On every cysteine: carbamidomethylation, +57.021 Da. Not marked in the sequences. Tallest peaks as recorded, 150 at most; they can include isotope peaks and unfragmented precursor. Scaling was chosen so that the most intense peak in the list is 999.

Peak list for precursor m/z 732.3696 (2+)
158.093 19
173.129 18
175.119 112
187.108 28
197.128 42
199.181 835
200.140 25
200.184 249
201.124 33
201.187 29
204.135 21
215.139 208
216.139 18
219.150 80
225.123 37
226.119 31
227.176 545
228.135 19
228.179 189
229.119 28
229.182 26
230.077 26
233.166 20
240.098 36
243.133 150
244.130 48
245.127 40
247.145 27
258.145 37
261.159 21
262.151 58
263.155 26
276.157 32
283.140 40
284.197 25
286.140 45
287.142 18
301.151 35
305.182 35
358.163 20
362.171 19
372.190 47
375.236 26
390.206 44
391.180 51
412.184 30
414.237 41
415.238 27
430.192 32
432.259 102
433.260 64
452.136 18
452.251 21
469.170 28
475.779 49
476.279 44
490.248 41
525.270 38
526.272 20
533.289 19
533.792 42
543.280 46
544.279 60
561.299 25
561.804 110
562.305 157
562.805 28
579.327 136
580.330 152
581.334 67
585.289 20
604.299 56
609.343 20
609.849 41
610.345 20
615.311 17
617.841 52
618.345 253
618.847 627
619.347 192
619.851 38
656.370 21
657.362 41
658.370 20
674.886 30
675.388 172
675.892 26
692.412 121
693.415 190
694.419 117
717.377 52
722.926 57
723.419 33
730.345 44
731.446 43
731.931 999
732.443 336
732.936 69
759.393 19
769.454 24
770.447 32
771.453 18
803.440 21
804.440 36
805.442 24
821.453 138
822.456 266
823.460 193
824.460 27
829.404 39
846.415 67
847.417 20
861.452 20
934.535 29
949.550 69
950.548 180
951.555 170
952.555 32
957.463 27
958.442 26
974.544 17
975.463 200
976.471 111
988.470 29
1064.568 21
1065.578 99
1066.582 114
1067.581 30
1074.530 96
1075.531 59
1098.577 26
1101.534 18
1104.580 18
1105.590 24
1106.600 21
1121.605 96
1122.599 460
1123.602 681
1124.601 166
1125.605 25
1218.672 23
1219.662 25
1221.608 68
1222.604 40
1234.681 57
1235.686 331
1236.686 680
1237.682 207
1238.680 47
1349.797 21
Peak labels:
  276.157 y(2) +EK
  391.180 y(3) +D
  490.248 y(4) +V
  604.299 y(5) +N
  717.377 y(6) +L
  846.415 y(7) +E
  975.463 y(8) +E
  1074.530 y(9) +V
  1221.608 y(10) +F
  243.133 b(2) +EL
  390.206 b(3) +F
  258.145 y(2)-H2O
  829.404 y(7)-NH3
  958.442 y(8)-NH3
  225.123 b(2)-H2O
  372.190 b(3)-H2O
  957.463 b(8)-NH3
  215.139 a(2)
  847.417 y(7) iso1
  976.471 y(8) iso1
  1075.531 y(9) iso1
  1222.604 y(10) iso1
Peptide matches:
- ELFVEELNVDEK (fairly high)
Elemental formula: C65H102N14O24
Calculated monoisotopic mass: 1462.7191 Da
Error: +3.8 ppm
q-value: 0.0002
Looks chimeric with: LIIGDKEIFGISR/2 at m/z 730.93, with y(1) 175.119, b(2) 227.176, y(2) 262.151, y(3) 375.236, y(4) 432.259, y(5) 579.327, y(6) 692.412, y(7) 821.453, y(8) 949.550, y(9) 1064.568, y(11) 1234.681

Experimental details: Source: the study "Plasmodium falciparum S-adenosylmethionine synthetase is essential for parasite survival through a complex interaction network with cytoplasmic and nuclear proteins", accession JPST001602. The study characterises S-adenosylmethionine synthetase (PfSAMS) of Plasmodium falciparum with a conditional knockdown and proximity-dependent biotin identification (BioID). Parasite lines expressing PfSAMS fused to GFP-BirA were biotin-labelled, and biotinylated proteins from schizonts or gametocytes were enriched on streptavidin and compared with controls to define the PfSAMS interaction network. Experimental condition: organism: Plasmodium falciparum; strain: NF54; extract: streptavidin pull-down of biotinylated proteins; method: nanoLC-MS/MS Orbitrap Exploris 480 DDA positive mode. Enzymatic digestion was performed using trypsin. Method used for fragmentation: HCD.